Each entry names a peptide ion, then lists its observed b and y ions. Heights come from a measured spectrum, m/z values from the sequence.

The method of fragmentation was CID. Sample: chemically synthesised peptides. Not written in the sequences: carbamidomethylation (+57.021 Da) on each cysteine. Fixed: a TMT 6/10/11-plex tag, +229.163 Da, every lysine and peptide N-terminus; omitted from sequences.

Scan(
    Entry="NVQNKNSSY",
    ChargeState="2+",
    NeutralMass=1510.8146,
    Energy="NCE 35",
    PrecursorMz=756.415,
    moz=[344.213,356.145,443.282,470.188,471.248,521.824,535.277,571.340,578.846,622.362,665.878,685.383,827.446,941.489,1042.641,1069.548,1156.684,1168.616],
    intensity=[0.30,0.02,0.24,0.02,0.02,0.25,0.01,0.22,0.57,0.62,1.00,0.23,0.10,0.21,0.02,0.27,0.01,0.13],
    label=["b1","y3","b2","y4","y6++","b5++","y7++","b3","b6++","b7++","b8++","b4","y5","y6","b5","y7","b6","y8"]
)

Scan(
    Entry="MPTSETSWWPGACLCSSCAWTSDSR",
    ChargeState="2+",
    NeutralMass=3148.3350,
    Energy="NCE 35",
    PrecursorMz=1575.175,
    moz=[559.311,565.258,646.343,751.337,775.386,822.374,876.433,907.866,963.465,982.405,1000.906,1069.437,1149.545,1156.469,1296.023,1316.499,1335.624,1346.547,1395.073,1429.583,1432.677,1489.698,1560.735,1589.614,1660.651,1717.673,1720.766,1814.725,1833.850,1993.881],
    intensity=[0.02,0.02,0.01,0.03,0.08,0.03,0.06,0.01,0.13,0.03,0.01,0.04,0.29,0.06,0.01,0.07,0.54,0.01,0.05,0.06,0.02,0.04,0.02,0.07,0.05,0.08,0.03,1.00,0.03,0.02],
    label=["b3","y5","b4","y6","b5","y7","b6","y16++","b7","y8","y17++","y9","b8","y10","y22++","y11","b9","y23++","y24++","y12","b10","b11","b12","y13","y14","y15","b13","y16","b14","b15"]
)

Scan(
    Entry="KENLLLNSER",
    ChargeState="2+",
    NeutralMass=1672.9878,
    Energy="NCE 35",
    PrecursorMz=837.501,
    moz=[304.162,366.206,391.194,479.769,505.237,528.845,544.291,585.387,587.428,618.321,642.408,685.924,716.471,731.405,750.445,830.514,844.489,943.598,958.532,1056.682,1087.574,1169.766,1283.809,1370.841,1499.883],
    intensity=[0.05,0.06,0.12,0.03,0.19,0.59,0.08,0.70,0.42,0.31,0.78,0.33,1.00,0.25,0.88,0.25,0.16,0.42,0.84,0.62,0.58,0.42,0.31,0.06,0.86],
    label=["y2","y6++","y3","y8++","y4","b5++","y9++","b6++","b1","y5","b7++","b8++","b2","y6","b9++","b3","y7","b4","y8","b5","y9","b6","b7","b8","b9"]
)

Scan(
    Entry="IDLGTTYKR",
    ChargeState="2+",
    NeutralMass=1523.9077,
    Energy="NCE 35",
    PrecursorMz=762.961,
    moz=[343.254,449.271,458.281,532.377,534.324,571.365,591.838,628.387,675.905,695.440,729.434,796.488,830.482,897.536,954.557,1067.641,1182.668,1350.803],
    intensity=[0.09,0.01,0.64,0.04,1.00,0.12,0.09,0.05,0.10,0.04,0.10,0.04,0.02,0.03,0.15,0.62,0.26,0.13],
    label=["b1","y5++","b2","y2","y7++","b3","y8++","b4","b8++","y3","b5","y4","b6","y5","y6","y7","y8","b8"]
)

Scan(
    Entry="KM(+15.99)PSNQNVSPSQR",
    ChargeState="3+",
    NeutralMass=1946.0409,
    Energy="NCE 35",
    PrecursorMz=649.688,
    moz=[574.294,637.850,687.384,730.900],
    intensity=[1.00,1.00,0.50,1.00],
    label=["y5","b7++","b8++","b9++"]
)

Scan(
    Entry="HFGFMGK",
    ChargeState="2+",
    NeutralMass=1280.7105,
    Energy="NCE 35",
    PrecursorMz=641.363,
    moz=[359.697,367.229,376.276,433.297,453.728,458.252,514.298,564.338,571.319,711.406,718.387,768.428,849.428,906.449,915.496],
    intensity=[0.02,0.46,1.00,0.29,0.01,0.07,0.37,0.36,0.17,0.15,0.21,0.80,0.18,0.66,0.98],
    label=["b4++","b1","y1","y2","b6++","y6++","b2","y3","b3","y4","b4","y5","b5","b6","y6"]
)

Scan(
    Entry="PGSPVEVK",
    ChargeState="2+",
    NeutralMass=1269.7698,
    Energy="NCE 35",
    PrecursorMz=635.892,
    moz=[376.276,384.244,444.274,471.276,472.784,475.344,568.329,604.387,667.398,703.455,796.440,800.508,887.540,895.509,944.561],
    intensity=[0.37,0.17,0.04,0.70,0.09,0.53,0.02,0.24,0.13,0.06,0.49,1.00,0.14,0.22,0.11],
    label=["y1","b2","y6++","b3","y7++","y2","b4","y3","b5","y4","b6","y5","y6","b7","y7"]
)